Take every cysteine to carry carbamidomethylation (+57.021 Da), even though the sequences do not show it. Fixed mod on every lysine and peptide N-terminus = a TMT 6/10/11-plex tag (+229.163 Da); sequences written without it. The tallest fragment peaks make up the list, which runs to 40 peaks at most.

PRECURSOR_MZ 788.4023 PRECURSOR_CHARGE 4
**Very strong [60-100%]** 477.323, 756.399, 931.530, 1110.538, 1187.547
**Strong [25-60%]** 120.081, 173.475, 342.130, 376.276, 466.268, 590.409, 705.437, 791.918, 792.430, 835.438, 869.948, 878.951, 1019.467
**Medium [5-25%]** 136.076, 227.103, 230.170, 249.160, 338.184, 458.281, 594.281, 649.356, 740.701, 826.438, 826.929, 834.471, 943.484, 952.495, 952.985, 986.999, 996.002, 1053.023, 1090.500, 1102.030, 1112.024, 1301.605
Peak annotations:
* 376.276 = y1
* 477.323 = y2
* 590.409 = y3
* 705.437 = y4
* 834.471 = y5
* 931.530 = y6
* 466.268 = y6++
* 458.281 = b2
* 649.356 = b10++
* 756.399 = b12++
* 791.918 = b13++
* 835.438 = b14++
* 878.951 = b15++
* 996.002 = b17++
* 1053.023 = b18++
* 1110.538 = b19++
* 826.438 = b14-H2O++
* 826.929 = b14-NH3++
* 869.948 = b15-H2O++
* 943.484 = b16-H2O++
* 986.999 = b17-H2O++
* 1102.030 = b19-NH3++
* 227.103 = int(PE)
* 342.130 = int(DPE)
* 120.081 = imm(F)
* 230.170 = tag ion
Ranking:
  LDGTARPVEEVDASSFSNDPEDLTK - very strong, 99%
Modified residues: only the fixed ones
Precursor mass error: +1.0 ppm
Explained intensity: 74%
Bonds covered: 14 of 24
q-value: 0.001
Protein: MIR domain-containing protein (CHLRE_16g665450v5, A0A2K3CTW4)
Measured neutral mass: 3149.580 Da
Stretches of unproven order: L1-D2, G3-E10, V11-D12, F16-S17

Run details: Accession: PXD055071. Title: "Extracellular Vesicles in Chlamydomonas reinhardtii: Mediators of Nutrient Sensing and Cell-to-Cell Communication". Organism(s): Chlamydomonas reinhardtii. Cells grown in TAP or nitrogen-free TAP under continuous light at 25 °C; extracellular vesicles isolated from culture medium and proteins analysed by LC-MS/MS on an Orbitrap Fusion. The peptides result from digestion with trypsin. The spectra come from Orbitrap Fusion, and fragmentation was by HCD.